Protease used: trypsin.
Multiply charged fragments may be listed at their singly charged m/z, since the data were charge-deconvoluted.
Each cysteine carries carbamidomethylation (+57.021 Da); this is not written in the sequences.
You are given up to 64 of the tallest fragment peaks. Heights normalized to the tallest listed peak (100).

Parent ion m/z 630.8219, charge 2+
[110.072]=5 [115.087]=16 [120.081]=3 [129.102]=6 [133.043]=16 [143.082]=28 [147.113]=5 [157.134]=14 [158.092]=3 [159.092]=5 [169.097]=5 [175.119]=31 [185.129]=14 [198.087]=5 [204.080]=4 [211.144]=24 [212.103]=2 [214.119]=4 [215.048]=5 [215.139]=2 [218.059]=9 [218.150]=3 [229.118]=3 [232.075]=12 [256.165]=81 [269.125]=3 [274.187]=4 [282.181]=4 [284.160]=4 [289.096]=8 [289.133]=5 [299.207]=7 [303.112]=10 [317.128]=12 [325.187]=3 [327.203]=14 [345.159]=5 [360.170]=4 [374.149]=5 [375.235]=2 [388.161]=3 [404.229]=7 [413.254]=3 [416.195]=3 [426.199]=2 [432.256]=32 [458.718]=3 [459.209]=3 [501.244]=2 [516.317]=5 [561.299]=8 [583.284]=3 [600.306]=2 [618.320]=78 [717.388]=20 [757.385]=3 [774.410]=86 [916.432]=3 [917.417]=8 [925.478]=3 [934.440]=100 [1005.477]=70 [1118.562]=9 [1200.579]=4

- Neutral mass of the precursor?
  It comes to 1259.629 Da, via (m/z − 1.00728) × 2.

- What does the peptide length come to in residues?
  A total of 13 residues.

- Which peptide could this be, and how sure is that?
  AALACGVGEGTVR, 0.99

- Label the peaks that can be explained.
  - 934.440: y9
- 774.410: y8
- 256.165: b3
- 618.320: y6
- 1005.477: y10
- 432.256: y4
- 175.119: y1
- 143.082: b2
- 717.388: y7
- 115.087: a2
- 133.043: immonium C(cam)
- 327.203: b4
- 185.129: int AL
- 157.134: int AL-28
- 232.075: int AC
- 317.128: int CGV
- 1118.562: y11
- 218.059: int CG
- 289.096: int ACG
- 561.299: y5
- 917.417: y9-17
- 299.207: a4
- 374.149: int CGVG
- 345.159: int LAC
- 204.080: int AC-28
- 274.187: y2
- 214.119: int GVG
- 416.195: int ALAC
- 757.385: y8-17
- 458.718: y9-18^2
- 388.161: int ACGV
- 158.092: y1-17
- 916.432: y9-18
- 459.209: y9-17^2
- 375.235: y3
- 600.306: y6-18

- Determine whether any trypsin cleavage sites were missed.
  No, none.